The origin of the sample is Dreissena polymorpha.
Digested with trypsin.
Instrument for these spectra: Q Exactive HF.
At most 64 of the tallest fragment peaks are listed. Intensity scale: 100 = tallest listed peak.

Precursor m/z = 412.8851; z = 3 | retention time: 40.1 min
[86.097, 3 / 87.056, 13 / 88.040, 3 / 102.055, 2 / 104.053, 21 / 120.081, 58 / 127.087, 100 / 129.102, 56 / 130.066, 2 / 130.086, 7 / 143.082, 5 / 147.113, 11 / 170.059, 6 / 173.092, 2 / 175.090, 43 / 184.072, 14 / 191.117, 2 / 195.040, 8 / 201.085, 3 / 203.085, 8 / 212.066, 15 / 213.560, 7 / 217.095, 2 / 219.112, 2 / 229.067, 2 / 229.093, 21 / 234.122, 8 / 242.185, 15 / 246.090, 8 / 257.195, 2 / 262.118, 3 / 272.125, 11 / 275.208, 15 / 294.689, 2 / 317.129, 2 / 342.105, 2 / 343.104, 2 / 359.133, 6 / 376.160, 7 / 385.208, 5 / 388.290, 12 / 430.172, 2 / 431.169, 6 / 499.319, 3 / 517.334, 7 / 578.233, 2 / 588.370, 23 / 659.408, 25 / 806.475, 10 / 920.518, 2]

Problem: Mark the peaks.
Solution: y1 = 147.113 | y2 = 275.208 | y3 = 388.290 | y4 = 517.334 | y5 = 588.370 | y5++ = 294.689 | y6 = 659.408 | y7 = 806.475 | y8 = 920.518 | b2 = 203.085 | b3 = 317.129 | b4 = 431.169 | b5 = 578.233 | y1-H2O = 129.102 | y1-NH3 = 130.086 | y2-H2O = 257.195 | y4-H2O = 499.319 | a2 = 175.090 | int AA = 143.082 | int AE-CO = 173.092 | int FA-CO = 191.117 | int AE = 201.085 | int FA = 219.112 | int NN = 229.093 | int NF-CO = 234.122 | int LK = 242.185 | int MN = 246.090 | int NF = 262.118 | int AAE = 272.125 | int NNF = 376.160 | int AAEL = 385.208 | Imm-L/I = 86.097 | Imm-N = 87.056 | Imm-E = 102.055 | Imm-M = 104.053 | Imm-F = 120.081

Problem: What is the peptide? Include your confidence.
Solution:
1. AMNNFAAELKK, very high

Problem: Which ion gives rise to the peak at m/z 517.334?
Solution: m/z 517.334 = y4; the last 4 residues (ELKK), charge 1+.

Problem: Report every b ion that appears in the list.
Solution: b2, b3, b4 and b5.